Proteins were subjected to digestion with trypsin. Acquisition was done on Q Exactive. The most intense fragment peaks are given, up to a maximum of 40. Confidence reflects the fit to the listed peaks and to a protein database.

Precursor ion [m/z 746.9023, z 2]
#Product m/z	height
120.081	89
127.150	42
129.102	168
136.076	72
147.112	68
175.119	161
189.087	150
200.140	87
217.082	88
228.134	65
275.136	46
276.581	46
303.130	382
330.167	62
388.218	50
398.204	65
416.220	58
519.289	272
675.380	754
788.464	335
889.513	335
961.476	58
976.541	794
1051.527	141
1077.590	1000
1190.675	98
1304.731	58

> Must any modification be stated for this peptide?
None.

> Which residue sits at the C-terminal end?
The residue is arginine (R).

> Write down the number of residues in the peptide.
The peptide has 15 residues.

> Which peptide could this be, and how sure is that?
1. TSNLTSTLGVSGISR (0.99)

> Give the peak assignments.
y1+ = 175.119; b2+ = 189.087; internal NL-CO = 200.140; internal NL = 228.134; a3+ = 275.136; b3+ = 303.130; b4-H2O+ = 398.204; y5+ = 519.289; y7+ = 675.380; y8+ = 788.464; y9+ = 889.513; y10+ = 976.541; y11+ = 1077.590; y12+ = 1190.675; y13+ = 1304.731

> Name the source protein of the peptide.
GBF-interacting protein 1 N-terminal domain-containing protein (LOC101252351, A0A3Q7F2T0), residues 123 to 137.

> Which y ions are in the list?
y1, y5, y7, y8, y9, y10, y11, y12 and y13.

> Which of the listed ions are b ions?
b2 and b3.